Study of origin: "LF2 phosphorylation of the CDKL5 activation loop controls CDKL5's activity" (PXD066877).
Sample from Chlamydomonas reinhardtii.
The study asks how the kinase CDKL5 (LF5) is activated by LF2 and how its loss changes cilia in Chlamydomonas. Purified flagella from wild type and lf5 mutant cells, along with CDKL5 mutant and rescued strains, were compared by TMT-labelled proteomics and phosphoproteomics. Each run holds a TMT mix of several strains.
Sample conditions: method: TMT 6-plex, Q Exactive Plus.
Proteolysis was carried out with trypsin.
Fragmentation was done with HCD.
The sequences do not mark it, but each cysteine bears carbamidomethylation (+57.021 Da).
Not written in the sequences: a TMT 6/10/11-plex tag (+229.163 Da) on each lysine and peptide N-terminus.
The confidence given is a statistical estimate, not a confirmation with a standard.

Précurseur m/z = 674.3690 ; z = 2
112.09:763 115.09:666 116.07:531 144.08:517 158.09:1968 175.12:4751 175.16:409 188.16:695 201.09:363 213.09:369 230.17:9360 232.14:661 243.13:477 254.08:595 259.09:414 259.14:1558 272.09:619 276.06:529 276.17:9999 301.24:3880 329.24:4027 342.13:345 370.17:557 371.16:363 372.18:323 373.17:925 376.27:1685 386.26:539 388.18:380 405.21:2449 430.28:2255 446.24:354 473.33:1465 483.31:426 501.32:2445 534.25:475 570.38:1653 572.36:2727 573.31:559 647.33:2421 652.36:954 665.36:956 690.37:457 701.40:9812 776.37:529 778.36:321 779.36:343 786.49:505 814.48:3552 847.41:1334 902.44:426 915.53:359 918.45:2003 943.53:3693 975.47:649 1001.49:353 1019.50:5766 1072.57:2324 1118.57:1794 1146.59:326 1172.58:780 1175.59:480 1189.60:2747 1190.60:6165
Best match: VTAAEIEETR
Conf.: 99%
Other possibilities: none
Modifications: only the fixed ones; Calculated mass: 1346.7244 Da; Precursor error: -0.7 ppm; Bonds covered: 9 of 9; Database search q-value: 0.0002; Measured neutral mass: 1346.723 Da; Residues whose order the peaks leave open: none
Fragment annotation: y_2 = 276.17 | b_5 = 701.40 | intact tag = 230.17 | y_9 = 1019.50 | y_1 = 175.12 | b_1 = 329.24 | a_1 = 301.24 | b_7 = 943.53 | b_6 = 814.48 | b_4 = 572.36 | y_3 = 405.21 | b_3 = 501.32 | y_5 = 647.33 | b_8 = 1072.57 | b_2 = 430.28 | y_8 = 918.45 | y_1-NH3 = 158.09 | y_2-NH3 = 259.14 | a_3 = 473.33 | y_7 = 847.41 | prec-H2O++ = 665.36 | internal TAAE = 373.17 | imm(R-NH3) = 112.09 | y_6 = 776.37 | a_6 = 786.49 | internal EI = 243.13 | y_4 = 534.25 | b_3-H2O = 483.31 | internal EE = 259.09 | y_3-NH3 = 388.18 | internal AE = 201.09 | a_7 = 915.53 | y_9-H2O = 1001.49 | internal EIE = 372.18